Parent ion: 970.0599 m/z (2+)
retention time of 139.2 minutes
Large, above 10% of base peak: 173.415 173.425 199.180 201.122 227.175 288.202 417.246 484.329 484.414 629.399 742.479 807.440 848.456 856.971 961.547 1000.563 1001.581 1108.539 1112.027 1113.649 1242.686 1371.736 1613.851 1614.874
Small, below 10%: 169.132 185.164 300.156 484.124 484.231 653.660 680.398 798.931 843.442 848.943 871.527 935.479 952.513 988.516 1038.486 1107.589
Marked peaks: 288.202 is y2 +LR | 417.246 is y3 +E | 629.399 is y5 +LV | 742.479 is y6 +L | 871.527 is y7 +E | 1000.563 is y8 +E | 1113.649 is y9 +L | 1242.686 is y10 +E | 1371.736 is y11 +E | 1613.851 is y13 +NK | 807.440 is y13²⁺ | 856.971 is y14²⁺ +V | 227.175 is b2 +II | 798.931 is y13-NH3²⁺ | 848.456 is y14-NH3²⁺ | 680.398 is b6-NH3 | 199.180 is a2 | 961.547 is precursor-NH3²⁺
Peptide: IIVNKEELEELLVELR
Confidence: 0.99
Molecular formula: C87H151N21O28 | Monoisotopic mass: 1938.1037 Da | Intensity explained: 53% | Precursor neutral mass: 1938.105 Da | Order taken from the database: N4-K5, L12-V13, L15-R16

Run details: Protein digestion was performed with trypsin. Instrument of acquisition: Orbitrap Fusion.